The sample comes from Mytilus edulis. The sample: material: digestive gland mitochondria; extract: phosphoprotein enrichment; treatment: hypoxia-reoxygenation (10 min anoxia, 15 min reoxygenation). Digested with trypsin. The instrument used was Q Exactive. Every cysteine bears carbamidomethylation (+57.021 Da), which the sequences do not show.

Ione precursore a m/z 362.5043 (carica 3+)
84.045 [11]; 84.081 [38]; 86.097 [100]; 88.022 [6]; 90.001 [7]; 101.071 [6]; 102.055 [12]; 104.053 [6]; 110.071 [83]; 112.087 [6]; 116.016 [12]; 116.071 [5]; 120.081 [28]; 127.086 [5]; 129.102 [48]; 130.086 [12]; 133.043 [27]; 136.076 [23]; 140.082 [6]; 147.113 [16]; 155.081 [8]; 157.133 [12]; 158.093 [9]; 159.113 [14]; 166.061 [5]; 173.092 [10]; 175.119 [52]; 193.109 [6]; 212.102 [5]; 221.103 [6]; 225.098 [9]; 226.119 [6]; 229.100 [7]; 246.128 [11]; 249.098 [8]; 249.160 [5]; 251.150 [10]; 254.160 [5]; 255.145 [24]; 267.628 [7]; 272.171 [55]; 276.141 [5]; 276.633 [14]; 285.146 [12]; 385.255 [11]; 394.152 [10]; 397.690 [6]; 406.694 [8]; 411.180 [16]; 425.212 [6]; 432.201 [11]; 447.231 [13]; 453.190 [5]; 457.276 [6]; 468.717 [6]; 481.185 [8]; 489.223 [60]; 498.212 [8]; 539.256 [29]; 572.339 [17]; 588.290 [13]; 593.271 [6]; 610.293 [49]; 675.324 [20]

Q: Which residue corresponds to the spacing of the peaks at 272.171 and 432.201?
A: It works out to 160.030, which fits cysteine (C) with carbamidomethylation (residue mass 160.031).

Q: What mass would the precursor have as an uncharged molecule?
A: 1084.491 Da = 3 × (m/z − 1.00728).

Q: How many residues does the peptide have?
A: Its length is 9 residues.

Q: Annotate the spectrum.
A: y1 +R at 175.119, y2 +P at 272.171, y3 +C at 432.201, y4 +G at 489.223, y5 +V at 588.290, y6 +S at 675.324, y7²⁺ +H at 406.694, b3 +CIH at 411.180, b4 +S at 498.212, y1-NH3 at 158.093, y2-H2O at 254.160, y2-NH3 at 255.145, y7-H2O²⁺ at 397.690, a1 at 133.043, a2 at 246.128, int. HS at 225.098, int. IH at 251.150, imm(L/I) at 86.097, imm(H) at 110.071, imm(R-NH3) at 112.087

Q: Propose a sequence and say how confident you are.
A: CIHSVGCPR
Reliability: confident, 99%

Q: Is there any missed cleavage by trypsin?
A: It has none.